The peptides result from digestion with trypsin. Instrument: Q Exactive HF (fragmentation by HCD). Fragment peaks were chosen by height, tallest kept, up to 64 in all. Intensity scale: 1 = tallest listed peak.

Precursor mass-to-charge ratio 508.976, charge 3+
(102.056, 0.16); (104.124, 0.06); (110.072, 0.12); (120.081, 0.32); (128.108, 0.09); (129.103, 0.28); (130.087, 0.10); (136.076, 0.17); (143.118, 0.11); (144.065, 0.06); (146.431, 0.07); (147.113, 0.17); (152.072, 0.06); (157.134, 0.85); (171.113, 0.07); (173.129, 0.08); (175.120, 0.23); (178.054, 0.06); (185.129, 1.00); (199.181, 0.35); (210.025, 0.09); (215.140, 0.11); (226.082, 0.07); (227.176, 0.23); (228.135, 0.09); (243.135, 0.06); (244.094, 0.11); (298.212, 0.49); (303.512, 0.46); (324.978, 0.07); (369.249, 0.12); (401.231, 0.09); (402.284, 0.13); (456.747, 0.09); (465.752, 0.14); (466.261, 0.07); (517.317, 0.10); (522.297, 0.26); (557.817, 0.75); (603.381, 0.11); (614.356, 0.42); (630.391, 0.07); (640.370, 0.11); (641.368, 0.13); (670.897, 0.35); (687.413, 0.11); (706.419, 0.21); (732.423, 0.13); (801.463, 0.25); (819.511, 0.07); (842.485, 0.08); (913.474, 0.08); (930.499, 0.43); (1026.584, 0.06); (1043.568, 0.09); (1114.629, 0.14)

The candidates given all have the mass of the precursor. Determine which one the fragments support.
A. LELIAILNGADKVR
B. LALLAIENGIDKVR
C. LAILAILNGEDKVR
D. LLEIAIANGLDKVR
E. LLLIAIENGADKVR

(B)
Matched b and y ion counts: 5 for A, 18 for B, 14 for C, 9 for D and 5 for E.

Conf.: secure, 99%
Identified fragments:
- 175.12: y1
- 402.28: y3
- 517.32: y4
- 630.39: y5
- 687.41: y6
- 801.46: y7
- 401.23: y7(2+)
- 930.50: y8
- 465.75: y8(2+)
- 1043.57: y9
- 522.30: y9(2+)
- 1114.63: y10
- 557.82: y10(2+)
- 614.36: y11(2+)
- 670.90: y12(2+)
- 706.42: y13(2+)
- 185.13: b2
- 298.21: b3
- 913.47: y8-NH3
- 456.75: y8-H2O(2+)
- 157.13: a2
- 143.12: internal GI-CO
- 171.11: internal GI
- 199.18: internal LL-CO
- 215.14: internal IE-CO
- 226.08: internal EN-H2O
- 227.18: internal LL
- 243.14: internal IE
- 244.09: internal EN
- 369.25: internal ALLA
- 102.06: E immonium